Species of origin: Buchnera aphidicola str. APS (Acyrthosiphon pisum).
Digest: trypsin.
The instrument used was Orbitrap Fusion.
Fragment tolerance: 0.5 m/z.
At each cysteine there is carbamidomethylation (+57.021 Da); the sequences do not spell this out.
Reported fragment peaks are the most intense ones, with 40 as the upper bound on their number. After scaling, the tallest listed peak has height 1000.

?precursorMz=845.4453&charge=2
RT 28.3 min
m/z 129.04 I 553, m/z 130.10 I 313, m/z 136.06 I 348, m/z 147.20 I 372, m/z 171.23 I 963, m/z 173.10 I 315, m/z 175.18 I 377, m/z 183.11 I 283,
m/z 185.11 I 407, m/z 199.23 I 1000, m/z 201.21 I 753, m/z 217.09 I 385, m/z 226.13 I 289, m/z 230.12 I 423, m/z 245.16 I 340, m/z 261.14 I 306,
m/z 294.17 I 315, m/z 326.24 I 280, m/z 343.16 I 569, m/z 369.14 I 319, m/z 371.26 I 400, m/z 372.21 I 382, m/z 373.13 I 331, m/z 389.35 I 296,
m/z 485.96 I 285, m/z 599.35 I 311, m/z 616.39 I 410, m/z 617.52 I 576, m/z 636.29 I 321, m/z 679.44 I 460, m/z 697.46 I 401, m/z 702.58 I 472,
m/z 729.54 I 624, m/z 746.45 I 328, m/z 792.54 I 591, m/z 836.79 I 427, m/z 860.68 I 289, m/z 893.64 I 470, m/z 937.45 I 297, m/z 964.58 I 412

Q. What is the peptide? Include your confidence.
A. VVIGGDGQATLGNTIM[Oxidation]K
P(correct): 99%
Alternative assignments: -

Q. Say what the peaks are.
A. 147.20 y1 +K; 294.17 y2 +M[Oxidation]; 679.44 y6; 792.54 y7 +L; 893.64 y8 +T; 964.58 y9 +A; 746.45 y15^2; 199.23 b2 +VV; 389.35 y3-H2O; 171.23 a2; 836.79 precursor-H2O^2